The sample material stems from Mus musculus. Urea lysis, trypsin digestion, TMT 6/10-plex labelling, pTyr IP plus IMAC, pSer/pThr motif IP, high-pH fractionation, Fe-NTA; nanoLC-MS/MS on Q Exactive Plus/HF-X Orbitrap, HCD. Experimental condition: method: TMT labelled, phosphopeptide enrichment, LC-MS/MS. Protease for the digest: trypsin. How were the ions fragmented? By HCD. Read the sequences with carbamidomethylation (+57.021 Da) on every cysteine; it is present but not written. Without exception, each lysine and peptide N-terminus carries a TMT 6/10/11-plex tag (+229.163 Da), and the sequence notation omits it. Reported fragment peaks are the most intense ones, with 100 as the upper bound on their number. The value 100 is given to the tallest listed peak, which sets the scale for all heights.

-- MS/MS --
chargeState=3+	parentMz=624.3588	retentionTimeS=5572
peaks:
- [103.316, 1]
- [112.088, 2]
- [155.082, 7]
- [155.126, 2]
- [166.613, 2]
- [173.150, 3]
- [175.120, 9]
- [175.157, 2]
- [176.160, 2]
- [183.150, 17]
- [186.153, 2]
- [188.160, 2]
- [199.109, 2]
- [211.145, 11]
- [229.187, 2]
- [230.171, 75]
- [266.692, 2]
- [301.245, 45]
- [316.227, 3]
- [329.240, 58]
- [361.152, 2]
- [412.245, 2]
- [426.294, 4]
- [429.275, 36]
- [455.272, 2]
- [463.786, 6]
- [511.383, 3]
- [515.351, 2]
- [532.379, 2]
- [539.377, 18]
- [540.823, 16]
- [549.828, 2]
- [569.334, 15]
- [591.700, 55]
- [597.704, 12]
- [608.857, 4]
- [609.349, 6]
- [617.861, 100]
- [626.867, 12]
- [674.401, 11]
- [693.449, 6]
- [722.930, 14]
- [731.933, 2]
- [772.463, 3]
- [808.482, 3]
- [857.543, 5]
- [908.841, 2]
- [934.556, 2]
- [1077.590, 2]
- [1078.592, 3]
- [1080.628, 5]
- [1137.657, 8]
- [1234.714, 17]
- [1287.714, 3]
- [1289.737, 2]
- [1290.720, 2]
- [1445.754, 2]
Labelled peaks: y10-H3PO4++ = 617.861; whole tag = 230.171; b1 = 329.240; p-H3PO4+++ = 591.700; a1 = 301.245; y5++ = 429.275; b3 = 539.377; y10-H3PO4 = 1234.714; internal PL-CO = 183.150; y8-H3PO4++ = 540.823; y9-H3PO4++ = 569.334; y12-H3PO4++ = 722.930; internal PL = 211.145; y11-H3PO4++ = 674.401; y1 = 175.120; y9-H3PO4 = 1137.657; internal PG = 155.082; b5 = 693.449; y6-H3PO4++ = 463.786; y8-H3PO4 = 1080.628; y5 = 857.543; b2 = 426.294; a3 = 511.383; y3++ = 316.227; y2++ = 266.692; y2 = 532.379; imm R-NH3 = 112.088; y2-NH3 = 515.351
Plausible peptides:
  VPLPGPGS[Phospho]PEVKR (near certain, 99%)
Mods: phosphorylation on S8; Molecular formula: C76[13C]8H142N19[15N]2O24P; Protein's organism: Mus musculus; Precursor neutral mass: 1870.055 Da; Stretches of unproven order: P4-G5, P6-S8, P9-E10